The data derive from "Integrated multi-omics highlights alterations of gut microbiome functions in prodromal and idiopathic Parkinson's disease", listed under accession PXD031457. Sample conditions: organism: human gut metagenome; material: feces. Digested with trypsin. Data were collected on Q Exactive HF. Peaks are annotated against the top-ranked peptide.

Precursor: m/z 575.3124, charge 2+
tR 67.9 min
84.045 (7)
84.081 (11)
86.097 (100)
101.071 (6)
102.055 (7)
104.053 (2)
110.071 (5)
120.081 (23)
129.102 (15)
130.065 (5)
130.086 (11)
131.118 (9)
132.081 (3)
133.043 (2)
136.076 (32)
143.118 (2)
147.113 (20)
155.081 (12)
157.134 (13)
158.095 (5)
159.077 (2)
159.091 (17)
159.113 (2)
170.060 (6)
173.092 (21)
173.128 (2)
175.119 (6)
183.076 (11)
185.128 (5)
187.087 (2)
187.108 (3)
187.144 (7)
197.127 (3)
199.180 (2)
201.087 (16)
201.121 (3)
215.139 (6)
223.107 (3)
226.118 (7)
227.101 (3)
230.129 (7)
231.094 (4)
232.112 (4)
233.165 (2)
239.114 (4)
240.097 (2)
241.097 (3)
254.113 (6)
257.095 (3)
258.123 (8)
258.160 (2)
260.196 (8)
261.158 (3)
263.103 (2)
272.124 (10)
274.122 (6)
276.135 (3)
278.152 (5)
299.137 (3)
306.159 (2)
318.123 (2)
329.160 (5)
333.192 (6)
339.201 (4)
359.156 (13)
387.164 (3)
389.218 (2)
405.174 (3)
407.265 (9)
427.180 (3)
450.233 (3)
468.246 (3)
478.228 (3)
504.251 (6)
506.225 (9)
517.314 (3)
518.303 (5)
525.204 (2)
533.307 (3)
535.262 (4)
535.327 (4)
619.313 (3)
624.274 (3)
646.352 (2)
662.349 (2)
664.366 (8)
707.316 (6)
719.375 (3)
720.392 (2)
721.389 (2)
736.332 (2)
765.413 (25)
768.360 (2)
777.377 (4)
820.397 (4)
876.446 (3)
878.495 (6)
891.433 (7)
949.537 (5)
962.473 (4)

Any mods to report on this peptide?
The answer is no.

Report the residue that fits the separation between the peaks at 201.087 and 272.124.
The match is alanine (A): gap 71.037, residue mass 71.037.

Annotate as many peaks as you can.
86.097: imm L/I | 765.413: y6 | 120.081: imm F | 173.092: a2 | 147.113: y1 | 201.087: b2 | 129.102: y1-H2O | 157.134: internal AL-CO | 359.156: internal TEQ | 84.081: imm K-NH3 | 130.086: y1-NH3 | 183.076: b2-H2O | 272.124: b3 | 506.225: internal TEQF | 407.265: y3 | 664.366: y5 | 260.196: y2 | 102.055: a1 | 84.045: imm E-H2O | 187.144: internal LT-CO | 254.113: b3-H2O | 215.139: internal LT | 878.495: y7 | 101.071: imm Q | 949.537: y8 | 185.128: internal AL | 535.327: y4 | 405.174: internal EQF | 468.246: b5-H2O | 387.164: internal EQF-H2O | 197.127: internal LT-H2O | 276.135: internal QF | 517.314: y4-H2O | 261.158: internal FI | 233.165: internal FI-CO | 389.218: internal QFI | 646.352: y5-H2O

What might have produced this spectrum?
1. EAALTEQFIK [99%]

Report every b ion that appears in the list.
b2 and b3.

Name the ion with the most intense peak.
The ion observed at m/z 86.097 is imm L/I. It represents the immonium ion of leucine or isoleucine.